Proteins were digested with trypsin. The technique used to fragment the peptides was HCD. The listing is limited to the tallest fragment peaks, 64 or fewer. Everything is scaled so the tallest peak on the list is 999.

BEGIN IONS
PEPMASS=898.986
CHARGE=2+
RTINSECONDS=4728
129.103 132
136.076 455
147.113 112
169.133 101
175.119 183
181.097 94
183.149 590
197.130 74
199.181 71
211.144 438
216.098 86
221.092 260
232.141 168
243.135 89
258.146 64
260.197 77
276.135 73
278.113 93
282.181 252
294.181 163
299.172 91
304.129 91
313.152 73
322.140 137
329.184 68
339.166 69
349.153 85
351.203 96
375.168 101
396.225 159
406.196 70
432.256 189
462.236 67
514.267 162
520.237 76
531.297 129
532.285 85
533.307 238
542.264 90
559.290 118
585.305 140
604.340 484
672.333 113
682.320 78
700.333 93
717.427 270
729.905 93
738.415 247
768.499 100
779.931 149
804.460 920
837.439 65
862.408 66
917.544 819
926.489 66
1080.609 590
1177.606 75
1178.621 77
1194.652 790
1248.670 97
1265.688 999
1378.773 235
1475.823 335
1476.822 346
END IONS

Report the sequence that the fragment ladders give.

The precursor is at m/z 898.986, its charge is 2+, and its neutral mass is 1795.957 Da.

y series from the C-terminal end, starting value H2O + H+ (19.018):
y1 175.119: +156.101 = R
y2 232.141: +57.022 = G
y4 432.256: +200.115 = a gap that may be L/I + S, or T + V (this step gives no order)
y5 533.307: +101.051 = T
y6 604.340: +71.033 = A
y7 717.427: +113.087 = L/I
y8 804.460: +87.033 = S
y9 917.544: +113.084 = L/I
y10 1080.609: +163.065 = Y
y11 1194.652: +114.043 = N
y12 1265.688: +71.036 = A
y13 1378.773: +113.085 = L/I
y14 1475.823: +97.050 = P
From: last y ion; to: whole peptide (MH+); difference: 321.14 = a gap that this step does not resolve

b series, read from the N-terminus, beginning at a proton (1.007):
b2 221.092: +220.085 = a gap that may be G + Y (this step gives no order)
b3 322.140: +101.048 = T

Partial sequence: <gap 220.085>TPLANYLSLAT<gap 200.115>GR. Mass does not tell L from I, so L stands for either.

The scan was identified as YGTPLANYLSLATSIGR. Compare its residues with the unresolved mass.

Gap 220.085 -> YG (220.085)
Gap 200.115 -> SI (200.116)
Total: 1795.947 Da calculated, 1795.957 Da from the precursor.

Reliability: high
Fragment assignments: 175.119: y1 | 232.141: y2 | 432.256: y4 | 533.307: y5 | 604.340: y6 | 717.427: y7 | 804.460: y8 | 917.544: y9 | 1080.609: y10 | 1194.652: y11 | 1265.688: y12 | 1378.773: y13 | 1475.823: y14 | 738.415: y14^2+ | 221.092: b2 | 322.140: b3 | 1248.670: y12-NH3 | 729.905: y14-NH3^2+ | 779.931: y15-H2O^2+ | 304.129: b3-H2O | 514.267: b5-H2O | 585.305: b6-H2O | 700.333: b7-NH3 | 862.408: b8-H2O | 183.149: int. PL-CO | 211.144: int. PL | 258.146: int. SIG | 278.113: int. NY | 282.181: int. PLA | 299.172: int. LAN | 349.153: int. ANY | 396.225: int. PLAN | 462.236: int. LANY | 559.290: int. PLANY | 136.076: imm(Y) | 1476.822: y14 M+1